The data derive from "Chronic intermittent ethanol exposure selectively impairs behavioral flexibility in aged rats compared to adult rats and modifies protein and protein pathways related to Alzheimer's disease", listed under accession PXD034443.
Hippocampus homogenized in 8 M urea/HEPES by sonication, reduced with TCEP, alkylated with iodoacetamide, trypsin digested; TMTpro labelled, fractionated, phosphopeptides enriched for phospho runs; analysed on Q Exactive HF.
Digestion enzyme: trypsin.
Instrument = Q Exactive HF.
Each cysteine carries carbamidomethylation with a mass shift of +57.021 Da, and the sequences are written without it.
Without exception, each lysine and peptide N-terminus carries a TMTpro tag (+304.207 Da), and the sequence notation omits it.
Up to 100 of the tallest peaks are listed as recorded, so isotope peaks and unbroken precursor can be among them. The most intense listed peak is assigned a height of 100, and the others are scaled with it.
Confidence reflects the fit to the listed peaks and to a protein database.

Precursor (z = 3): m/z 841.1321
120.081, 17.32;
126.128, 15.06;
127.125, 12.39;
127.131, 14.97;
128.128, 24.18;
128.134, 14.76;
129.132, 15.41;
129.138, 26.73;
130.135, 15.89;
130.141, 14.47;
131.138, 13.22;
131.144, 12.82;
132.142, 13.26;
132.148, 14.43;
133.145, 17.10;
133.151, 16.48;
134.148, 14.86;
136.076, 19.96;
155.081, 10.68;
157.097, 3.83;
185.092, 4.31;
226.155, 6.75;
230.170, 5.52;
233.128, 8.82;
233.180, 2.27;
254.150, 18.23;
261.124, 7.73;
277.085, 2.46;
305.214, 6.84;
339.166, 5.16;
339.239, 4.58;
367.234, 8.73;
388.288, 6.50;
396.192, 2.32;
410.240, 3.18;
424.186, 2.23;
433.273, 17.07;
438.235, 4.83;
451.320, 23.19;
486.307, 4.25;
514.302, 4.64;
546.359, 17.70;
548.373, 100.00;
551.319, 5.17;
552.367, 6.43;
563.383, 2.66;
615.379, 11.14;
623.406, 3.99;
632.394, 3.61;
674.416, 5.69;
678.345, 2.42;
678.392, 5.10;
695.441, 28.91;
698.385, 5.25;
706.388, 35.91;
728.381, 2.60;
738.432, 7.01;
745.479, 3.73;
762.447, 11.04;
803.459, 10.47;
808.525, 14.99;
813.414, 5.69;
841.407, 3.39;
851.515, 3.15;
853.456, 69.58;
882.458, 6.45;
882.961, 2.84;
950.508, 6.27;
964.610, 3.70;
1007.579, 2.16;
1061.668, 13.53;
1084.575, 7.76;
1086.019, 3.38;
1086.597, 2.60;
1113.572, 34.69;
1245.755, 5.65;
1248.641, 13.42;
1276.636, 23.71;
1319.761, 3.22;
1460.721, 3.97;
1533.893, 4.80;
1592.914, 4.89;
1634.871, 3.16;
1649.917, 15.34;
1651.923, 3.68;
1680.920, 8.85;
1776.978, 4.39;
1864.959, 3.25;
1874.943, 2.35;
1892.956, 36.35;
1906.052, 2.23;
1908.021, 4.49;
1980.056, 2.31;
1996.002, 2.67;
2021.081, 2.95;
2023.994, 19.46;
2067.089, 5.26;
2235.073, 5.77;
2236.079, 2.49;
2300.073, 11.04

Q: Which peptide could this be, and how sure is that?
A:
  QLCFPYYPSPGVLFPK	99%

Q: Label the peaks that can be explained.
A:
- immonium F, 120.08
- reporter ion, 126.13
- reporter ion, 127.13
- reporter ion, 127.13
- reporter ion, 128.13
- reporter ion, 128.13
- reporter ion, 129.13
- reporter ion, 129.14
- reporter ion, 130.14
- reporter ion, 130.14
- reporter ion, 131.14
- reporter ion, 131.14
- reporter ion, 132.14
- reporter ion, 132.15
- reporter ion, 133.15
- reporter ion, 133.15
- reporter ion, 134.15
- immonium Y, 136.08
- PG internal, 155.08
- GV internal, 157.10
- PS internal, 185.09
- PY-CO internal, 233.13
- PGV internal, 254.15
- PY internal, 261.12
- whole tag, 305.21
- PSPG internal, 339.17
- PGVL internal, 367.23
- PYY internal, 424.19
- b1, 433.27
- PSPGV internal, 438.24
- y1, 451.32
- PGVLF internal, 514.30
- b2, 546.36
- y2, 548.37
- PSPGVL internal, 551.32
- a3, 678.39
- y3, 695.44
- b3, 706.39
- y4, 808.53
- b4, 853.46
- b5, 950.51
- y6, 964.61
- y7, 1061.67
- b6, 1113.57
- y9, 1245.76
- a7, 1248.64
- b7, 1276.64
- b9, 1460.72

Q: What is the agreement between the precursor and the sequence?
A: Against the calculated m/z of 841.1318, the error is +0.3 ppm.